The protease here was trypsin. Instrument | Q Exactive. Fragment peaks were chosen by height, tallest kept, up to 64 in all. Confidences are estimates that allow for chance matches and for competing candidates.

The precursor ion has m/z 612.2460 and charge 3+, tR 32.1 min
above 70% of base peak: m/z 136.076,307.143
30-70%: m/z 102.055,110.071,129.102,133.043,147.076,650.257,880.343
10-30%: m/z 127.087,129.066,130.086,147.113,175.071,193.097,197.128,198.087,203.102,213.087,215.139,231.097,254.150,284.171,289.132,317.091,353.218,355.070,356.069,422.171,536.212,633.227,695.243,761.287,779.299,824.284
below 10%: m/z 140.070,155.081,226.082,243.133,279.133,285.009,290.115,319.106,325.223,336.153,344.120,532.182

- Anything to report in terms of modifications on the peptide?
  Yes. On the peptide: carbamidomethylation on C3 and carbamidomethylation on C15.

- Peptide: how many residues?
  Number of residues: 16.

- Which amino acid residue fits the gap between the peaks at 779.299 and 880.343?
  Peak-to-peak difference 101.044; matches threonine (T), residue mass 101.048.

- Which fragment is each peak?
  y1 (147.113), y2 (307.143), y3 (422.171), y4 (536.212), y5 (650.257), y6 (779.299), y7 (880.343), b2 (175.071), y1-H2O (129.102), y1-NH3 (130.086), y2-H2O (289.132), y2-NH3 (290.115), y5-NH3 (633.227), y6-H2O (761.287), b3-H2O (317.091), b6-H2O (532.182), b7-H2O (695.243), b8-H2O (824.284), a2 (147.076), int(LT-H2O) (197.128), int(TE-CO) (203.102), int(TE-H2O) (213.087), int(LT) (215.139), int(TE) (231.097), int(EL) (243.133), int(C(+57.02)GT) (319.106), int(NND) (344.120), immonium E (102.055), immonium C(cam) (133.043), immonium Y (136.076)

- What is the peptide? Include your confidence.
  SSC(+57.02)GTGYELTENNDC(+57.02)K 0.99